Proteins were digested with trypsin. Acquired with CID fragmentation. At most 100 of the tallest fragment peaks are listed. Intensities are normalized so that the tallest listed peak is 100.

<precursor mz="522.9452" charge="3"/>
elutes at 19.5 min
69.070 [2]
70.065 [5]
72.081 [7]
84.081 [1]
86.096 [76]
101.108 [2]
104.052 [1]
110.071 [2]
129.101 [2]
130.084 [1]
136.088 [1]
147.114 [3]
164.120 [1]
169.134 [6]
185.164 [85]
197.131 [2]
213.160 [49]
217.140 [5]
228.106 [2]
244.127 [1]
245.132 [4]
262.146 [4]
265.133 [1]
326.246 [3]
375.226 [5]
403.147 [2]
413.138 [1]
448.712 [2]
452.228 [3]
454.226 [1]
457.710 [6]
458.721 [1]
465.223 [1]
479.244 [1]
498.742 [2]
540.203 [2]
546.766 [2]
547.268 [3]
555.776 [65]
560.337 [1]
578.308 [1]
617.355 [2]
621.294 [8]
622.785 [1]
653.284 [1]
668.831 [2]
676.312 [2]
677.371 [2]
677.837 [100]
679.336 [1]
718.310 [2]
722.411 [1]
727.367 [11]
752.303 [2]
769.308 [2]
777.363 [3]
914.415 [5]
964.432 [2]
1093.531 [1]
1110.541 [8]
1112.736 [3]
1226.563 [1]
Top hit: IVLMPVHTDADIDK (99%)
Modified residues: none; Cleavages seen: 9 of 13; Neutral mass: 1565.814 Da; Stretches of unproven order: P5-V6, D9-D11, I12-D13
Marked peaks: 147.11 y1, 375.23 y3, 676.31 y6, 777.36 y7, 914.42 y8, 457.71 y8^2, 1110.54 y10, 555.78 y10^2, 621.29 y11^2, 677.84 y12^2, 452.23 y12^3, 727.37 y13^2, 213.16 b2, 326.25 b3, 129.10 y1-H2O, 130.08 y1-NH3, 244.13 y2-H2O, 448.71 y8-H2O^2, 498.74 y9-NH3^2, 1093.53 y10-NH3, 546.77 y10-H2O^2, 547.27 y10-NH3^2, 668.83 y12-H2O^2, 185.16 a2, 245.13 int LM, 403.15 int TDAD, 70.07 immonium P, 72.08 immonium V, 84.08 immonium K-NH3, 86.10 immonium L/I, 101.11 immonium K, 104.05 immonium M, 110.07 immonium H